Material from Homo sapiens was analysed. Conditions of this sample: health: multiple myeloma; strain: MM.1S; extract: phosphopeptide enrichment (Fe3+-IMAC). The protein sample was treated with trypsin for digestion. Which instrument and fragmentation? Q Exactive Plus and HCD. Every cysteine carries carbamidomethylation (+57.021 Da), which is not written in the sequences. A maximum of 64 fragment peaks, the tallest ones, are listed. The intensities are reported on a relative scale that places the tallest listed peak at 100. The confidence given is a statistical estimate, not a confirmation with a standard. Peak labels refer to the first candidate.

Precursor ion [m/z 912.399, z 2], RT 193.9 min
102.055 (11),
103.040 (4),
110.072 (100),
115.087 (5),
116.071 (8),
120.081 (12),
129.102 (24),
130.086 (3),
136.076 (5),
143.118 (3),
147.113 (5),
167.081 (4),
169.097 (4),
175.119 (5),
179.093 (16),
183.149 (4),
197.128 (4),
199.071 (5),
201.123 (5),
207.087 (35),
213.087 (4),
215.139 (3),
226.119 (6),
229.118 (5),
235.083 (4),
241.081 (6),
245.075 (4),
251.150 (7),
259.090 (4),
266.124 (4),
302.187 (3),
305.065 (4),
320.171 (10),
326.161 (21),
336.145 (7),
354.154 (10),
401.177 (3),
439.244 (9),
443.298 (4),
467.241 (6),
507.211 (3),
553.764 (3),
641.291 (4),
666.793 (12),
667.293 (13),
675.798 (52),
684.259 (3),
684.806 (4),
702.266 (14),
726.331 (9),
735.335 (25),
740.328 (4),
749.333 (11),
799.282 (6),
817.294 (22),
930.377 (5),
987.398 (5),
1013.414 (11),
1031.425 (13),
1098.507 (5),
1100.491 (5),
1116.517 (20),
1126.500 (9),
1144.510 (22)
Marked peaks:
y(1)+ 116.071
b(2)+ 245.075
b(3)+ 401.177
b(6)+ 702.266
b(7)+ 817.294
b(8)+ 930.377
b(9)+ 1031.425
b(10)+ 1144.510
b(11)++ 641.291
b(6)-H2O+ 684.259
b(7)-H2O+ 799.282
b(9)-H2O+ 1013.414
b(9)-H2O++ 507.211
b(10)-H2O+ 1126.500
b(12)-H3PO4++ 675.798
b(13)-H3PO4++ 749.333
a(1)+ 102.055
a(10)+ 1116.517
internal LT-H2O 197.128
internal DL-CO 201.123
internal LT 215.139
internal DL 229.118
internal LH 251.150
internal HS[+79.9663] 305.065
H immonium 110.072
F immonium 120.081
Leading candidate: EDREGDDLTLHS[+79.9663]FLP 99%
PTMs: phosphorylation on S12
Elemental formula: C75H115N20O31P
Matched intensity: 54%
Cleavages seen: 9 of 14
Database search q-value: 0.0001
Precursor neutral mass: 1822.783 Da
Order not shown by the fragments: E1-D2, E4-D6, S12-L14